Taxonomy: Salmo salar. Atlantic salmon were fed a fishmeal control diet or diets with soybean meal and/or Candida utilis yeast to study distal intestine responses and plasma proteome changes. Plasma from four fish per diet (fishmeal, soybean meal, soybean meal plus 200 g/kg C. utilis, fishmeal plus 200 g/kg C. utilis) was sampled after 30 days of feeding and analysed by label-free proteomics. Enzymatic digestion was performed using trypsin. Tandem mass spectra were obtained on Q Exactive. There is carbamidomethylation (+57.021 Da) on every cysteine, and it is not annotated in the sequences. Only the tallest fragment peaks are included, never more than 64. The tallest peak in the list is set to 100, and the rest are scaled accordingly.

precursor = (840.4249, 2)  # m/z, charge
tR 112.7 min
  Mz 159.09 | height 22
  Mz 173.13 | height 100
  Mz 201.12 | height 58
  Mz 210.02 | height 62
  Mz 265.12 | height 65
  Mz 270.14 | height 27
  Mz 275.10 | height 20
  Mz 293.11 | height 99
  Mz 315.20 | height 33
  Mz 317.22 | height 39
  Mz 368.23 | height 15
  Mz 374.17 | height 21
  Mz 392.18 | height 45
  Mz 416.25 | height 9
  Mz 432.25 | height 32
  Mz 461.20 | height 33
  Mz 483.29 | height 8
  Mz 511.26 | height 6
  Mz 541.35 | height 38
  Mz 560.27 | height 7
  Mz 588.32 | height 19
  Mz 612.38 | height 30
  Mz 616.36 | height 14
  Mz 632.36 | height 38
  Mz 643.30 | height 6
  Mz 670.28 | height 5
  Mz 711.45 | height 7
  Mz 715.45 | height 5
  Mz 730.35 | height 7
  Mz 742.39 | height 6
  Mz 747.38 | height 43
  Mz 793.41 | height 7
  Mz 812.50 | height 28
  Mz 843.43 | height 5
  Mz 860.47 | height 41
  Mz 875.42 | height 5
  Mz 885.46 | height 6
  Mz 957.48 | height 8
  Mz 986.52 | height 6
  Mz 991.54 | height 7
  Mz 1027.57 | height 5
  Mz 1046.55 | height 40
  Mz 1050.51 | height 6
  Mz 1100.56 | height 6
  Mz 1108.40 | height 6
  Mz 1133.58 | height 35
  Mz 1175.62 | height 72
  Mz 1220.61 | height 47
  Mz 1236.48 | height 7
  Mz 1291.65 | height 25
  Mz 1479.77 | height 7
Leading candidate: SISTASSWLDSIDGLK
How sure: 0.99
Other possibilities: none found
Formula: C73H118N18O27
Calculated monoisotopic mass: 1678.8414 Da
Share of listed intensity explained: 43%
Bonds covered: 10 of 15
From protein: Apolipoprotein C-II (LOC106605686, A0A1S3RXS9)
Taxon: Salmo salar
Specificity: one end was not made by the enzyme
Peak identities:
- a2, 173.13
- b2, 201.12
- y11, 1220.61
- y7, 747.38
- y8, 860.47
- y9, 1046.55
- y3, 317.22
- y6, 632.36
- y10, 1133.58
- y4, 432.25
- b3-H2O, 270.14
- y12, 1291.65
- imm(W), 159.09
- y7-NH3, 730.35